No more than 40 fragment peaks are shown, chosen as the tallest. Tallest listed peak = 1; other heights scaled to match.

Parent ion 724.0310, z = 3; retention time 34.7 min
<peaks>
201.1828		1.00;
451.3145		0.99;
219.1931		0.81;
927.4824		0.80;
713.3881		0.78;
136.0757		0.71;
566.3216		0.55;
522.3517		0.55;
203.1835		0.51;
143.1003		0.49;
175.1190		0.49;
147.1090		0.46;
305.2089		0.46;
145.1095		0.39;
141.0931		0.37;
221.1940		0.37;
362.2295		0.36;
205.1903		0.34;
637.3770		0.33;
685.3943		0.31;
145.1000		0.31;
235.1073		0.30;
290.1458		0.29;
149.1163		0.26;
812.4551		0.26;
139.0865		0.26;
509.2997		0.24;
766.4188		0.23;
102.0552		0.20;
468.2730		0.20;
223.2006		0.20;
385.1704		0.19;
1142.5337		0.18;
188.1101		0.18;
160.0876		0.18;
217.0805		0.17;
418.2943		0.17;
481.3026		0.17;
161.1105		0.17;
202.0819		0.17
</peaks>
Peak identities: none
Candidate sequences: unidentified
Precursor neutral mass: 2169.071 Da

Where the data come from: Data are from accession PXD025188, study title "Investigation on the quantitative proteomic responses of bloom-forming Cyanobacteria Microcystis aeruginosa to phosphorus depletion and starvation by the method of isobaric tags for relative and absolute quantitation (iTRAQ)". The specimen is from Microcystis aeruginosa. Sample details: strain: FACHB-905; material: cells; medium: BG-11 with varied phosphorus; time: 7 days; mixed conditions: phosphorus 5.4 mg/L (2 replicates), 0.054 mg/L (3 replicates), 0 mg/L (3 replicates); fraction: SCX fraction 6. Protease used: trypsin. Spectra from Q Exactive HF, fragmentation method HCD.